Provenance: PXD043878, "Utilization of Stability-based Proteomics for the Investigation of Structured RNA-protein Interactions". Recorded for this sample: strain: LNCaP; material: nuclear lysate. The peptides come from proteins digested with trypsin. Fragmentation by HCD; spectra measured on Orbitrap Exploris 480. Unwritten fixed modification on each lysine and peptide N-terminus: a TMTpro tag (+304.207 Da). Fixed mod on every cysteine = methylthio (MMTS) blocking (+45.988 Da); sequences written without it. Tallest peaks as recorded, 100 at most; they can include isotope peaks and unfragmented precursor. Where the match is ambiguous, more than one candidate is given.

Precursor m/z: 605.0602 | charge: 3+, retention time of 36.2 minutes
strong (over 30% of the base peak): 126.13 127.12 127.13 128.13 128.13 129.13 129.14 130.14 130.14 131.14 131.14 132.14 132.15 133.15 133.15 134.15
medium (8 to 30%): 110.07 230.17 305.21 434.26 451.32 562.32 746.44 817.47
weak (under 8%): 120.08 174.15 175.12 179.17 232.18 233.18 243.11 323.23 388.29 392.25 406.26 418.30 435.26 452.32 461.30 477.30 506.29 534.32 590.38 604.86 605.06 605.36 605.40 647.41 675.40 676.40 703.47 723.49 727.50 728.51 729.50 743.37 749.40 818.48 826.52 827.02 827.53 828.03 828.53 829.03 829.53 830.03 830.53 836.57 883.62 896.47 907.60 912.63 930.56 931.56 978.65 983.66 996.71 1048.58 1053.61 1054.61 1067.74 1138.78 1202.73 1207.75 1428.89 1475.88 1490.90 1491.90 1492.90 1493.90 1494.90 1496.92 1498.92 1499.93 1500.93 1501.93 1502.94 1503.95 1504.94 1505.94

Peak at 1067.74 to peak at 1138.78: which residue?
Subtraction gives 71.04, which matches the residue mass of alanine (A) (71.04).

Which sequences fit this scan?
{"EQLAALKK": 0.99}

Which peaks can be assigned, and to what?
126.13: reporter, 127.12: reporter, 127.13: reporter, 128.13: reporter, 128.13: reporter, 129.13: reporter, 129.14: reporter, 130.14: reporter, 130.14: reporter, 131.14: reporter, 131.14: reporter, 132.14: reporter, 132.15: reporter, 133.15: reporter, 133.15: reporter, 134.15: reporter, 305.21: whole tag, 406.26: a(1)+, 434.26: b(1)+, 435.26: b(1)+ M+1, 451.32: y(1)+, 452.32: y(1)+ M+1, 534.32: a(2)+, 562.32: b(2)+, 605.06: p+++, 647.41: a(3)+, 675.40: b(3)+, 676.40: b(3)+ M+1, 746.44: b(4)+, 817.47: b(5)+, 818.48: b(5)+ M+1, 883.62: y(2)+, 930.56: b(6)+, 931.56: b(6)+ M+1, 996.71: y(3)+, 1067.74: y(4)+, 1138.78: y(5)+

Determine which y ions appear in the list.
y1, y2, y3, y4 and y5.

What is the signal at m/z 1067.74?
m/z 1067.74 is due to y(4)+, that is, the last 4 residues (ALKK), charge 1+.

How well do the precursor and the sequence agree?
Compared with the calculated m/z (605.0624), the error amounts to -3.7 ppm.